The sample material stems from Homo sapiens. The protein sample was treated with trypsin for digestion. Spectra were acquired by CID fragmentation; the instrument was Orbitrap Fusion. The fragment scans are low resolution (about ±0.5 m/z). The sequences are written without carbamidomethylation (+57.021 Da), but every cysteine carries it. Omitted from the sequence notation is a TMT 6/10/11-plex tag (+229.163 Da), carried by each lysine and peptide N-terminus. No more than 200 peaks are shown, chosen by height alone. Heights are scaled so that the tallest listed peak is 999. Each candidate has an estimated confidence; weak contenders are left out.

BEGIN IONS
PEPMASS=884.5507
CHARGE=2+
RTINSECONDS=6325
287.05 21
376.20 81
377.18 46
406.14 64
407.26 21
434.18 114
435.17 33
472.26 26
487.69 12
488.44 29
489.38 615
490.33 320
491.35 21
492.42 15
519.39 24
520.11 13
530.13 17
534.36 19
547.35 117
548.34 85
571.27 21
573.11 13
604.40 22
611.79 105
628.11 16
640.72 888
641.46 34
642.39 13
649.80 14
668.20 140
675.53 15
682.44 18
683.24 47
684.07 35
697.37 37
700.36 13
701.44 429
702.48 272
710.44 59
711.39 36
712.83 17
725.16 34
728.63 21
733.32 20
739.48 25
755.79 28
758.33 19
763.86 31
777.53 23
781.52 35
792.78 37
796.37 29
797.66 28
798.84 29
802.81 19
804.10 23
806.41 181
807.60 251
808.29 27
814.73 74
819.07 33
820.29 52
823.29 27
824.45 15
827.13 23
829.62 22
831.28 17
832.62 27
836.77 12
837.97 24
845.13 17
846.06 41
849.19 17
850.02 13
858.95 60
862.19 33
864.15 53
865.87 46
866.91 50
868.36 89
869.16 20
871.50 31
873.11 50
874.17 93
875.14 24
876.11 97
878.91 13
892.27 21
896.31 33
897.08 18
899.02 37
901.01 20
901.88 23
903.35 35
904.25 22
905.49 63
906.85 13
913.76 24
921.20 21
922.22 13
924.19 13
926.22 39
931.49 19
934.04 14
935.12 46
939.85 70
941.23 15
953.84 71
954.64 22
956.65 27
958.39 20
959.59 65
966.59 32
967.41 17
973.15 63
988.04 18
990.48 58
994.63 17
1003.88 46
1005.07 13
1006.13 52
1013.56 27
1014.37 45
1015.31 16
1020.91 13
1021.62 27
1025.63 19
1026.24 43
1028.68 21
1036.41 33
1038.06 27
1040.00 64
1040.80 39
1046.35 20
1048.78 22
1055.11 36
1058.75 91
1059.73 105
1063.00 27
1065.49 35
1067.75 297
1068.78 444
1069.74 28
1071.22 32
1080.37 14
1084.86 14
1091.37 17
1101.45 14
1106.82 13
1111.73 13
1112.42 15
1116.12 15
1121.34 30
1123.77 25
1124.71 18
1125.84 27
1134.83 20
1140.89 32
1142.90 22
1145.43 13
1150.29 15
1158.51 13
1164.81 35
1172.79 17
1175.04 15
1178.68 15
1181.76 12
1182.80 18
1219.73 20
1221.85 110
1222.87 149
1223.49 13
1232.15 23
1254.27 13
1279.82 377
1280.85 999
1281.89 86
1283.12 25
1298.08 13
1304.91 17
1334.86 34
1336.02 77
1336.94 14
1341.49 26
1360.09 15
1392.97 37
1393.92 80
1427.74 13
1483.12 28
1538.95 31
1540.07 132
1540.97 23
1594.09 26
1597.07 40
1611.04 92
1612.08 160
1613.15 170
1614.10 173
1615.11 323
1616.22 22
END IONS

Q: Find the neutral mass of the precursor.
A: The calculation (m/z − 1.00728) × 2 returns 1767.087 Da.

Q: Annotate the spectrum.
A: 376.20 [y1], 489.38 [y2], 604.40 [y3], 701.44 [y4], 1058.75 [y5], 1221.85 [y6], 611.79 [y6²⁺], 1334.86 [y7], 668.20 [y7²⁺], 434.18 [b2], 547.35 [b3], 710.44 [b4], 1067.75 [b5], 1164.81 [b6], 1279.82 [b7], 640.72 [b7²⁺], 1392.97 [b8], 519.39 [a3], 435.17 [b2 13C]

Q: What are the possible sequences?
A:
* GFIYKPDLK (prob. 0.99)

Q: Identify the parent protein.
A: Fibrillin-1 (FBN1, P35555), residues 795 to 803.

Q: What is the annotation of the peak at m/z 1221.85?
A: m/z 1221.85 is assigned as y6, that is, the last 6 residues (YKPDLK), charge 1+.

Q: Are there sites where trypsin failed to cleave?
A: None present.